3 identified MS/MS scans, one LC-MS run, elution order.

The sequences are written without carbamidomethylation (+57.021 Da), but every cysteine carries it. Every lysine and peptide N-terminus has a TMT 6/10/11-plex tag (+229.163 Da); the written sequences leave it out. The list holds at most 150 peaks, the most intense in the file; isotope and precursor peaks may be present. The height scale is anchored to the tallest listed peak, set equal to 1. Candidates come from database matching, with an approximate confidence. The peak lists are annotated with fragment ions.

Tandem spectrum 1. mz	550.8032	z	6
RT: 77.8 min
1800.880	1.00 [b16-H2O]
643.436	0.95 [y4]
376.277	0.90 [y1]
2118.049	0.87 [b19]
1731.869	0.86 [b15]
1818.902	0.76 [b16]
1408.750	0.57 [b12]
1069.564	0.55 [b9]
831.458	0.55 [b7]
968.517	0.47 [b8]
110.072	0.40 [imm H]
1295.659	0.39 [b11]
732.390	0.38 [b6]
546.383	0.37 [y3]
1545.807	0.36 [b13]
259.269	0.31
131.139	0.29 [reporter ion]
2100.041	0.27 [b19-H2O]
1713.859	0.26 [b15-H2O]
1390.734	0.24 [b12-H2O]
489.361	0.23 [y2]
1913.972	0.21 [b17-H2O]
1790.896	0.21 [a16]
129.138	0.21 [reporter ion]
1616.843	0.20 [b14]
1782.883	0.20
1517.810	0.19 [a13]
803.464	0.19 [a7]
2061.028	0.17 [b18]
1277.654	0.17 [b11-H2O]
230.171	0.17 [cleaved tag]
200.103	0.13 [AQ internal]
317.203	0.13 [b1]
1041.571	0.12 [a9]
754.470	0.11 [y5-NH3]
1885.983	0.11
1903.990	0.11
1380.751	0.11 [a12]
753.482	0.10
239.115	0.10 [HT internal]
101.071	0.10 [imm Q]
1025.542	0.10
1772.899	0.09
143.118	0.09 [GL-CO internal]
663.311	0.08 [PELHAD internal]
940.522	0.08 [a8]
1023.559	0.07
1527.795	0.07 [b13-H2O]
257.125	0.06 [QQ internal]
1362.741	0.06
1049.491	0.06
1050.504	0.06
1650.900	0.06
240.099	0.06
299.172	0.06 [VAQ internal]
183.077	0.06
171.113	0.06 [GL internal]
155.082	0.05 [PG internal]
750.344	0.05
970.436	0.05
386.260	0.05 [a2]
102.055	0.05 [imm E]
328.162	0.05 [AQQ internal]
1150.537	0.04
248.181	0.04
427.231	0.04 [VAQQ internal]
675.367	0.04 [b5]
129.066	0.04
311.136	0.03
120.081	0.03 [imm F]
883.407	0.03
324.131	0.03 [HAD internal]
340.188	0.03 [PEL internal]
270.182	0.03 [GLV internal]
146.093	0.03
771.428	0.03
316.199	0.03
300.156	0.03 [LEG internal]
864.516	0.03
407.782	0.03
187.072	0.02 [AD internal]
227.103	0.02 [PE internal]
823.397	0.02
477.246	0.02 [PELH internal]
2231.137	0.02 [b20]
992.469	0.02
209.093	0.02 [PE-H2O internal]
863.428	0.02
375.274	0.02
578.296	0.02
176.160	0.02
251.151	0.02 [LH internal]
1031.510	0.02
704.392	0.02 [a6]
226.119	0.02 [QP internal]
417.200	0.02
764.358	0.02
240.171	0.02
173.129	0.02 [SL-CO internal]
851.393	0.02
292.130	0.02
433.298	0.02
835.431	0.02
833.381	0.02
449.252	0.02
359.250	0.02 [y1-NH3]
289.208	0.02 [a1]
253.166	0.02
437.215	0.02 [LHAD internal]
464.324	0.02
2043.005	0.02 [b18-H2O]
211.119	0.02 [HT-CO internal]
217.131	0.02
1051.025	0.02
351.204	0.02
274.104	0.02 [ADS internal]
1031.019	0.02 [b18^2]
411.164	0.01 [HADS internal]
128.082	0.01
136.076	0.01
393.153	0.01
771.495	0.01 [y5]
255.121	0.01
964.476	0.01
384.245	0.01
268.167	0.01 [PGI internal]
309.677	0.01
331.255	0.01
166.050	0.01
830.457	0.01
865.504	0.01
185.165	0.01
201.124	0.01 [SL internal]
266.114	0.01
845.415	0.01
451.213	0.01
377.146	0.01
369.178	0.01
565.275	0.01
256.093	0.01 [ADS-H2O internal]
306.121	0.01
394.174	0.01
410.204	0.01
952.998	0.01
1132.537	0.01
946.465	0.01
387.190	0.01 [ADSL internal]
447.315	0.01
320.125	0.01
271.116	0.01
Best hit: SPFGGGVHTPELHADSLEGLVAQQPGIK
Confidence: firm
Competing matches: nothing close
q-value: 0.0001

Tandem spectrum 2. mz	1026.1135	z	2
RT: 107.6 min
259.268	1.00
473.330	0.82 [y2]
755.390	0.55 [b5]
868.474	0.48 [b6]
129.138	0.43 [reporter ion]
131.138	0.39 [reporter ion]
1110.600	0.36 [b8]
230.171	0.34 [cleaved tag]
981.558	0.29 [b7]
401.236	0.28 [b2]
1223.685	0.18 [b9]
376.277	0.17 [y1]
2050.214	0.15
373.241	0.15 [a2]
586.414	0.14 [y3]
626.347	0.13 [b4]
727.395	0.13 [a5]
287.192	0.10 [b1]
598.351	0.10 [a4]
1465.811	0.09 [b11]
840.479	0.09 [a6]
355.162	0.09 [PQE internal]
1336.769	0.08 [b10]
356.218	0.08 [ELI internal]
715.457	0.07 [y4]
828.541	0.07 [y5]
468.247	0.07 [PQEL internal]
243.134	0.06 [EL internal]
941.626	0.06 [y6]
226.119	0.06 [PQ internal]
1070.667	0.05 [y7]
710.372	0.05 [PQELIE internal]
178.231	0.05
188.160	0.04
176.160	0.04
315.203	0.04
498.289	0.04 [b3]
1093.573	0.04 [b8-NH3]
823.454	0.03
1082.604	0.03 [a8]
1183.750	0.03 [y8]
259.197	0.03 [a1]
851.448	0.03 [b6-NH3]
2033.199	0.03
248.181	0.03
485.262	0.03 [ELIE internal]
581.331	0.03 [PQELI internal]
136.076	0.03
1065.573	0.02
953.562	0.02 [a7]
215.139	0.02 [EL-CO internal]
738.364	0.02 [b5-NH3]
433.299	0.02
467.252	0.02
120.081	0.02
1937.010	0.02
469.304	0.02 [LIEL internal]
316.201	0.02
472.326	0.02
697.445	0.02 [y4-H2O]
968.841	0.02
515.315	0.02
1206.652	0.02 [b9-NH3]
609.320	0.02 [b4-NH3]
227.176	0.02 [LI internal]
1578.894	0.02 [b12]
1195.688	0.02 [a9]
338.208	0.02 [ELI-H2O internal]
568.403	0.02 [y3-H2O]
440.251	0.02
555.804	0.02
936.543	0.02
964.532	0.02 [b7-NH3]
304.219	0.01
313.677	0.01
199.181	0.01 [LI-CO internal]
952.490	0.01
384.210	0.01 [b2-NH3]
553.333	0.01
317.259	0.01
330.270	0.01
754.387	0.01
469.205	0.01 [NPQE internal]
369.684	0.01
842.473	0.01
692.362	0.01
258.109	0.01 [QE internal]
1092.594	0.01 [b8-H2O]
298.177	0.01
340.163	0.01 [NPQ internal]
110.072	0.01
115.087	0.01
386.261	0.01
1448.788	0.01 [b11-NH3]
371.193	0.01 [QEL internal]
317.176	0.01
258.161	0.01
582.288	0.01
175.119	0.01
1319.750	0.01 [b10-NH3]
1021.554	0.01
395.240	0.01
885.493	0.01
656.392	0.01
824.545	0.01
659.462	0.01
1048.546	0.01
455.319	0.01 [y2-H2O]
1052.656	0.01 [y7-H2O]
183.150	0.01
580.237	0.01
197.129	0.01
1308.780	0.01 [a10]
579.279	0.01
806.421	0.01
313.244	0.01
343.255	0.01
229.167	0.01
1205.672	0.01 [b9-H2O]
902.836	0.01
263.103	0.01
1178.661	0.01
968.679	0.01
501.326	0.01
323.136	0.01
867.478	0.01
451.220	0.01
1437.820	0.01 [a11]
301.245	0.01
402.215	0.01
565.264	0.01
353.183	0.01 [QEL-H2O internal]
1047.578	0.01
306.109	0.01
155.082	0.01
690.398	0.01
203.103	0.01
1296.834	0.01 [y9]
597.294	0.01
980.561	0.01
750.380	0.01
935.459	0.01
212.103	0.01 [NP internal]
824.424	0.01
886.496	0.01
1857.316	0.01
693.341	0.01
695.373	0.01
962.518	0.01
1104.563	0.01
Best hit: GNPQELIELLELPK
Confidence: firm
Competing matches: nothing close
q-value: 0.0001

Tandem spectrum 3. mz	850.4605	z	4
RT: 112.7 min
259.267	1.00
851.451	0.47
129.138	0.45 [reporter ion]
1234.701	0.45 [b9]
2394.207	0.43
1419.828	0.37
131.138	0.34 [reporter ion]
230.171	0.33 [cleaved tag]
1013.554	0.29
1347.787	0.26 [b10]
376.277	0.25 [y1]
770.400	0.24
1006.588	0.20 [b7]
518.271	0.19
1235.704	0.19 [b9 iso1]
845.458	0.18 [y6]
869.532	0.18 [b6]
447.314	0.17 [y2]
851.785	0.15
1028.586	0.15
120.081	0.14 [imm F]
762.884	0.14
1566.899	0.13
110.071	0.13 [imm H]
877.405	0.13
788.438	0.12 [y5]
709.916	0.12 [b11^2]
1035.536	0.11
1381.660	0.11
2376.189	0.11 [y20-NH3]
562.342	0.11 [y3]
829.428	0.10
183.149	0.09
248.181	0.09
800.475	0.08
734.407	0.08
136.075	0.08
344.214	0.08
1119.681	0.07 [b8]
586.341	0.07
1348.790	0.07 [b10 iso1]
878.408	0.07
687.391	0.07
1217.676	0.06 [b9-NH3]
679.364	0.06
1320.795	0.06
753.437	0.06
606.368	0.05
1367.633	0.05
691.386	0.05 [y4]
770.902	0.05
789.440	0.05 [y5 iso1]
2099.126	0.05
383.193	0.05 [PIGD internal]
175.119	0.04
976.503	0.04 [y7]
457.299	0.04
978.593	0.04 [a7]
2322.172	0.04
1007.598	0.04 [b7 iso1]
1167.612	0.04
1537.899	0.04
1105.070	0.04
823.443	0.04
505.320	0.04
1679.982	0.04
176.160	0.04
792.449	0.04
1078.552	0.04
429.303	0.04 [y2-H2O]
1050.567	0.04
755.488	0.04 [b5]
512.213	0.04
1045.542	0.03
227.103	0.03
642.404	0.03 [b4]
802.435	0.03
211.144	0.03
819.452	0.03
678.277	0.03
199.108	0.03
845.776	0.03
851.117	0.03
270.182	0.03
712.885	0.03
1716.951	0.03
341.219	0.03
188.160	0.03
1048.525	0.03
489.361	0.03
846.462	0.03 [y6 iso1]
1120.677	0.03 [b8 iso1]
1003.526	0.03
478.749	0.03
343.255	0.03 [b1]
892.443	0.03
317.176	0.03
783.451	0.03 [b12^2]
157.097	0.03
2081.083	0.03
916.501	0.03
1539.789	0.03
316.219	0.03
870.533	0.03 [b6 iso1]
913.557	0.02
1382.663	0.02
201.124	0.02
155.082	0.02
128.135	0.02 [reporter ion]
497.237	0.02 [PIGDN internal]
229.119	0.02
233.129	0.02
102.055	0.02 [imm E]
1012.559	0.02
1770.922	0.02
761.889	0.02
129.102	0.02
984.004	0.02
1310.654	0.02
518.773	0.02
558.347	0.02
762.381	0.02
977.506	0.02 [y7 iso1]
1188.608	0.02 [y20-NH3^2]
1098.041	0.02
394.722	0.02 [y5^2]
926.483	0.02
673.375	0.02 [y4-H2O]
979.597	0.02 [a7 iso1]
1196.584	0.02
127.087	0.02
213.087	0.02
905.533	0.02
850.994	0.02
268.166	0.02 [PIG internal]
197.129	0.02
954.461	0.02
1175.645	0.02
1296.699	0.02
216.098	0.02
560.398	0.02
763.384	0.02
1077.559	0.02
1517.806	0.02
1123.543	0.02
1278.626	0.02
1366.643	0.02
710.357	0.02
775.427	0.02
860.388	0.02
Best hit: LIGELNHIDLAFLPIGDNFTMGPEDAK
Confidence: firm
Competing matches: nothing close
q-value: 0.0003

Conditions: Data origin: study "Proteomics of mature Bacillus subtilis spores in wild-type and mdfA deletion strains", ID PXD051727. The sample was taken from Bacillus subtilis PY79. The study asks how metabolic differentiation during sporulation, which depends on the mdfA (yjbA) gene, affects the proteome of mature Bacillus subtilis spores. Wild-type and mdfA deletion spores were labelled with two TMT10plex tags (129C and 130N), combined, and split into eight high-pH reversed-phase fractions. Recorded for this sample: strain: PY79; material: mature spores; extract: high pH reversed-phase peptide fraction; fraction: 5. Peptides were produced with trypsin as the protease. These spectra were measured on Orbitrap Fusion.